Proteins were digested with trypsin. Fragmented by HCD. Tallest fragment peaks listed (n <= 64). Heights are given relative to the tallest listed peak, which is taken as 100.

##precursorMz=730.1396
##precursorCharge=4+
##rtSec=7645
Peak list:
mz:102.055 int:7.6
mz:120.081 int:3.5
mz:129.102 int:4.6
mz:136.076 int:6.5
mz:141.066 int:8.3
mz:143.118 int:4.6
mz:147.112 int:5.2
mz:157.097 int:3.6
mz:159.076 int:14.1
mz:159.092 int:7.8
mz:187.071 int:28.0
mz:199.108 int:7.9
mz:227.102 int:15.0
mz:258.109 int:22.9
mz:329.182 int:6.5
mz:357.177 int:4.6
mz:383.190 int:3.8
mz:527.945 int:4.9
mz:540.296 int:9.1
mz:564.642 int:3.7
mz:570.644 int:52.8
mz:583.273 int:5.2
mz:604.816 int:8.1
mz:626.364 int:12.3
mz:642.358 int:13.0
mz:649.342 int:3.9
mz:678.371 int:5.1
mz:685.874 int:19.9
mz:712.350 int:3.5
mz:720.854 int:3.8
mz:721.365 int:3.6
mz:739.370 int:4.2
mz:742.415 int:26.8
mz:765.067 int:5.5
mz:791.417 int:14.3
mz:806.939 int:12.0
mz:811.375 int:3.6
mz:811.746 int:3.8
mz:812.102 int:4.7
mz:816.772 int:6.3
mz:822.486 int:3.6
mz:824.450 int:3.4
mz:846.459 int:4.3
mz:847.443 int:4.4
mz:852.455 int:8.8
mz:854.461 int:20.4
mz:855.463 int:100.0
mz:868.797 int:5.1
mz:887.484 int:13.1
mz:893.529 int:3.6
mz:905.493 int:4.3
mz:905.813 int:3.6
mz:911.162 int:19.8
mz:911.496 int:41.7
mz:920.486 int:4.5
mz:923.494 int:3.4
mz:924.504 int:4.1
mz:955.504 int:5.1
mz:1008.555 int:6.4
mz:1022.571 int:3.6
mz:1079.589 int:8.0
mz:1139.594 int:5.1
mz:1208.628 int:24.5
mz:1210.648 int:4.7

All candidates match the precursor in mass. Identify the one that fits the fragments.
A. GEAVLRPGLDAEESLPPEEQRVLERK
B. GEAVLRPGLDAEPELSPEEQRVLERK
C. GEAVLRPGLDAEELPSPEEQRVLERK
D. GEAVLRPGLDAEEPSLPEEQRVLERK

B: GEAVLRPGLDAEPELSPEEQRVLERK. b and y ions with a match: 19 for A, 22 for B, 20 for C and 20 for D.

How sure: 99%
Explained peaks: 147.112 = y1; 642.358 = y10++; 685.874 = y11++; 742.415 = y12++; 806.939 = y13++; 855.463 = y14++; 570.644 = y14+++; 955.504 = y16++; 816.772 = y21+++; 854.461 = y22+++; 887.484 = y23+++; 911.162 = y24+++; 187.071 = b2; 258.109 = b3; 357.177 = b4; 626.364 = b6; 893.529 = b9; 1008.555 = b10; 1079.589 = b11; 540.296 = b11++; 1208.628 = b12; 604.816 = b12++; 129.102 = y1-H2O; 846.459 = y14-H2O++; 159.076 = a2; 329.182 = a4; 199.108 = internal EP-CO; 227.102 = internal EP; 383.190 = internal PGLD; 583.273 = internal PGLDAE; 739.370 = internal PEEQRV; 102.055 = imm E; 911.496 = y24+++ M+1